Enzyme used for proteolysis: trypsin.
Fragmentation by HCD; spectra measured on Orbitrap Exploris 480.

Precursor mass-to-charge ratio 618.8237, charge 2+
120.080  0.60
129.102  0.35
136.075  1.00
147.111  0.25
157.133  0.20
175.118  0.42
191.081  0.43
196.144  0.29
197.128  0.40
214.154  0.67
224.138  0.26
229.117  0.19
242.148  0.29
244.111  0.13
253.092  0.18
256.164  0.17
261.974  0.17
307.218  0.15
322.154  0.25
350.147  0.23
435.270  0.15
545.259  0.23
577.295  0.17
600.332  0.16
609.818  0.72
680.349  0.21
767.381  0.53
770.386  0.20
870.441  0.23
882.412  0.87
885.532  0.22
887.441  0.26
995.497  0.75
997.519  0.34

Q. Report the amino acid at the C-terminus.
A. R, arginine.

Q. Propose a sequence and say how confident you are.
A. QLLDSNMFIR
Confidence in the match: secure

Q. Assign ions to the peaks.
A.
120.08,imm(F)
175.12,y1
214.15,a2
224.14,b2-H2O
229.12,LD internal
242.15,b2
435.27,y3
609.82,prec-H2O^2
680.35,y5
767.38,y6
882.41,y7
995.50,y8

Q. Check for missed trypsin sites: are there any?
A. Zero.

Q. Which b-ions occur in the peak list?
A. b2.

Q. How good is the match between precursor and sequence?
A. The theoretical value, m/z 618.8239, yields a relative error of -0.3 ppm.